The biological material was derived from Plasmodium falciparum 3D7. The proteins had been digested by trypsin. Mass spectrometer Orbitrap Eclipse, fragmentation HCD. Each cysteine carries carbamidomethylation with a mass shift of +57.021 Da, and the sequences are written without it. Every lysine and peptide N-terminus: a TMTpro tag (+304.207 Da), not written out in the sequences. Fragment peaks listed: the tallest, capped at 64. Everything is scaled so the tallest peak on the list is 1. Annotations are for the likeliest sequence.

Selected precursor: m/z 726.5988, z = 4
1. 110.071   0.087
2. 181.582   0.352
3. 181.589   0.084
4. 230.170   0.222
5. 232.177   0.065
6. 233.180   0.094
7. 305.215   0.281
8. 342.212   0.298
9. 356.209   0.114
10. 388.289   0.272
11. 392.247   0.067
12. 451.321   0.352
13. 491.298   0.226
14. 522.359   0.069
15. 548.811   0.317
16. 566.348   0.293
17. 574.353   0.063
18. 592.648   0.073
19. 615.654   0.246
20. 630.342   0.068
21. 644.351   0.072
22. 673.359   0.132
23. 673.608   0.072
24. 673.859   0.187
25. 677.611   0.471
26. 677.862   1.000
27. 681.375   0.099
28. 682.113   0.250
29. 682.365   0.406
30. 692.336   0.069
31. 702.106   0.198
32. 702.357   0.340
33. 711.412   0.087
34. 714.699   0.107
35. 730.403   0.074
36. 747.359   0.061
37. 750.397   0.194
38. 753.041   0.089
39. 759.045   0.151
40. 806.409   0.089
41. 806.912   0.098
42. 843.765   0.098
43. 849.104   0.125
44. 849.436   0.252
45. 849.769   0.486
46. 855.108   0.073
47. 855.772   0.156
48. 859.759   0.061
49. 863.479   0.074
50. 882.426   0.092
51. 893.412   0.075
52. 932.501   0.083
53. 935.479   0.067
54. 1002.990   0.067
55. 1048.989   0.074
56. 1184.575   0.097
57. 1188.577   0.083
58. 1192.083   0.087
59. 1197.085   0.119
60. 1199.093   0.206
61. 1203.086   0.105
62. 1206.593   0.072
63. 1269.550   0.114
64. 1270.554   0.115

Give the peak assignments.
  451.321 y1
  702.357 precursor-H3PO4 4+ isotope
  548.811 b4 2+
  566.348 y2
  305.215 whole tag
  491.298 b3 2+
  702.106 precursor-H3PO4 4+
  750.397 y4-H3PO4
  673.859 b6 2+
  681.375 y3
  730.403 b7 2+
  863.479 y5-H3PO4
  592.648 b9 3+
  630.342 b5 2+

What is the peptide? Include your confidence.
KEDDYSLCRS(ph)IS(ph)DDK
Confidence: near certain

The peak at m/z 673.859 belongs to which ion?
m/z: 673.859 | Ion: b6 2+ | Description: the first 6 residues (KEDDYS), charge 2+

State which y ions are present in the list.
y1, y2 and y3.

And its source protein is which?
leucine--tRNA ligase (PF3D7_0622800, C6KT64), residues 114 to 128.